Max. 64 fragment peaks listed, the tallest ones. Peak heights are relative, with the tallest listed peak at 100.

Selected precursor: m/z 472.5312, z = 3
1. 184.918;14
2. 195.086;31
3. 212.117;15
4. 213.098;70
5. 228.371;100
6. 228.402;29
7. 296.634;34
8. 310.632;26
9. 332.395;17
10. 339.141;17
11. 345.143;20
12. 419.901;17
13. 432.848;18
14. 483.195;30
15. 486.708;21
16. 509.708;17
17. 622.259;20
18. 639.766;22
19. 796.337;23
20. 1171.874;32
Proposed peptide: HGSGSGHSSSHGQHG
Match confidence: very high, 99%
Mods: none
Calculated mass: 1414.5723 Da
Precursor error: -0.3 ppm
Protein match: Hornerin (HRNR, Q86YZ3)
Taxon: Homo sapiens
Precursor neutral mass: 1414.572 Da
Peptide ends: one end was not made by the enzyme
Annotated peaks: 195.086: b2+; 213.098: y2+; 310.632: b7++; 339.141: b4+; 345.143: b8-H2O++; 483.195: b6+; 486.708: y10-H2O++; 509.708: b11++; 622.259: y6+; 639.766: y14++; 796.337: y8+

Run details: Species listed for the study: Homo sapiens and Mus musculus. Conditions of this sample: material: differentiated dopaminergic neurons. The protein sample was treated with trypsin for digestion. Instrument used: Orbitrap Exploris 480. Fragmentation used: HCD.